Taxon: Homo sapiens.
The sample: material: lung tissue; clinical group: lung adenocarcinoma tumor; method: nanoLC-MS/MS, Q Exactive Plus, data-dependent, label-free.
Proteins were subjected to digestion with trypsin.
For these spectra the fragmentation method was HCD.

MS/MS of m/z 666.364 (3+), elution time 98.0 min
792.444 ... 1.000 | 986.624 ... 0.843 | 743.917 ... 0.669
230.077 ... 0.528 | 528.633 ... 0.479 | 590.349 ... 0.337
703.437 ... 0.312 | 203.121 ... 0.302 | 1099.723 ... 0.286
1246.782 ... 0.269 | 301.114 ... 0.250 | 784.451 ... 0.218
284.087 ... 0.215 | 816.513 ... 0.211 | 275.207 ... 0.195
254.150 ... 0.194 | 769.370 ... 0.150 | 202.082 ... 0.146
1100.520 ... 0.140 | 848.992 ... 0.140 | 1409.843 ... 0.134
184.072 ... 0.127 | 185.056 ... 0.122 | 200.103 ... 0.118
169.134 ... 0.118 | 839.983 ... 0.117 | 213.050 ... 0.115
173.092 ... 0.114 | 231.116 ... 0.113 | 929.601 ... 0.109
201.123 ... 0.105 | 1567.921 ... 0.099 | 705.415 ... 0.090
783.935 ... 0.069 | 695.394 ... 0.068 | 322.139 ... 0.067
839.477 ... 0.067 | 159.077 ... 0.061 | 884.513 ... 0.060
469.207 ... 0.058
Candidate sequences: {"NDAQSAYFIGLLISLDKK at M+1": "fairly confident, 90%"}
Modifications: none
Monoisotopic mass: 1995.0677 Da
Matched intensity: 56%
Bond coverage: 12 of 17
Assigned peaks:
ion	m/z
y9	986.62
b2	230.08
y5	590.35
y6	703.44
y10	1099.72
y11	1246.78
b3	301.11
y14²⁺	784.45
b3-NH3	284.09
y7	816.51
y2	275.21
a2	202.08
y12	1409.84
int(AQ)	200.10
y15-NH3²⁺	839.98
b2-NH3	213.05
y8	929.60
int(IS)	201.12
y14	1567.92
y12²⁺	705.42
int(SAY)	322.14
y15-H2O²⁺	839.48
int(SA)	159.08
int(SAYF)	469.21